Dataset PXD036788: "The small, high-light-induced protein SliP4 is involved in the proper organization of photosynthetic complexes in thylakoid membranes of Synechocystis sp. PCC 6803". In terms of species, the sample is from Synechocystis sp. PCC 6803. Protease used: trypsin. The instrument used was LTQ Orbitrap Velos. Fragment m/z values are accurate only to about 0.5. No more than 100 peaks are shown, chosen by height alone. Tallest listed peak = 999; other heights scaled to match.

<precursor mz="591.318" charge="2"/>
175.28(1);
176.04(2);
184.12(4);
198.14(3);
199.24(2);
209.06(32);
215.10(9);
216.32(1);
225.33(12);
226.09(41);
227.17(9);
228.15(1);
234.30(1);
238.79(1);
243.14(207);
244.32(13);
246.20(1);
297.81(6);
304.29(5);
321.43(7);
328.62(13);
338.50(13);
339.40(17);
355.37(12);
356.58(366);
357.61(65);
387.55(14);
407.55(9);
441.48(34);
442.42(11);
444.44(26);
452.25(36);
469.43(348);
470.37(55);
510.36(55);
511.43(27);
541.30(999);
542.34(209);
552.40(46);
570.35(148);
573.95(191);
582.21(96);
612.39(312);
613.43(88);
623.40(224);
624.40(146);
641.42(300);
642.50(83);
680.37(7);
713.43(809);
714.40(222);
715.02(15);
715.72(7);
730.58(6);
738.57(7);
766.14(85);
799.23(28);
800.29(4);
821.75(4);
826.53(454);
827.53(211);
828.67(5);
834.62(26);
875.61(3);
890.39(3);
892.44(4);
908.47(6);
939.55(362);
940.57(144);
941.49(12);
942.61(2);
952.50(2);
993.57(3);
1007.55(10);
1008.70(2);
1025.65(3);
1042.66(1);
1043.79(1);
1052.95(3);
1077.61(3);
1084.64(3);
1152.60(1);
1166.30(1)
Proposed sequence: NQLITAPGPDR (confidence 0.99)
Chemical formula: C50H84N16O17 | Monoisotopic mass: 1180.6200 Da | Explained intensity: 80% | Cleavages seen: 6 of 10 | Observed mass: 1180.621 Da
Explained peaks: 226.09 -> b2-17; 243.14 -> b2; 441.48 -> a4; 444.44 -> y4; 452.25 -> b4-17; 469.43 -> b4; 541.30 -> y5; 542.34 -> y5 isotope; 552.40 -> b5-18; 570.35 -> b5; 582.21 -> p-18(2+); 612.39 -> y6; 613.43 -> y6 isotope; 623.40 -> b6-18; 641.42 -> b6; 642.50 -> b6 isotope; 713.43 -> y7; 714.40 -> y7 isotope; 826.53 -> y8; 827.53 -> y8 isotope; 939.55 -> y9; 940.57 -> y9 isotope